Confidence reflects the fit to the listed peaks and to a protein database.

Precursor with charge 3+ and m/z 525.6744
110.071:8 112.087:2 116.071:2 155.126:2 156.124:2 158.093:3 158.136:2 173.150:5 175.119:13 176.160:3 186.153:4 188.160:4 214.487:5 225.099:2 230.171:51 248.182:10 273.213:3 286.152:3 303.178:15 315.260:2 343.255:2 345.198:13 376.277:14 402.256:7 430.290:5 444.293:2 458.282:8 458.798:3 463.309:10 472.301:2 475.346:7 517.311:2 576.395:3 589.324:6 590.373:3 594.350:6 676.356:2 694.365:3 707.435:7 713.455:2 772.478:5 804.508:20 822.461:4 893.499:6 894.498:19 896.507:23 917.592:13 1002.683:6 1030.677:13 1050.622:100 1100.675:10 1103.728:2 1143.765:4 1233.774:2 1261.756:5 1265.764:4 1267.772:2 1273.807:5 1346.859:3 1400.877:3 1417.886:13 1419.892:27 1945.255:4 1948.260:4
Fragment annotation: 376.277 = y1, 475.346 = y2, 590.373 = y3, 1103.728 = y6, 343.255 = b1, 472.301 = b2, 1100.675 = b6, 315.260 = a1, 230.171 = tag ion
Call: (+229.16)-LEK(+229.16)GVDVK(+229.16)
Confidence in the match: 90%
Formula: C63[13C]12H130N13[15N]3O19
Monoisotopic mass: 1574.0012 Da
Explained intensity: 17%
Cleavages seen: 5 of 7
Source protein: Thymocyte nuclear protein 1 (THYN1, Q9P016)
Residues: 67-74

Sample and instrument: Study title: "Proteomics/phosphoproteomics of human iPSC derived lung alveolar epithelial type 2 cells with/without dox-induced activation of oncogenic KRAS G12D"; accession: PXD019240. The biological material was derived from Homo sapiens. The protease here was trypsin. Measured on Q Exactive HF-X. Fragment m/z values are singly charged equivalents where a charge could be assigned, and as recorded otherwise.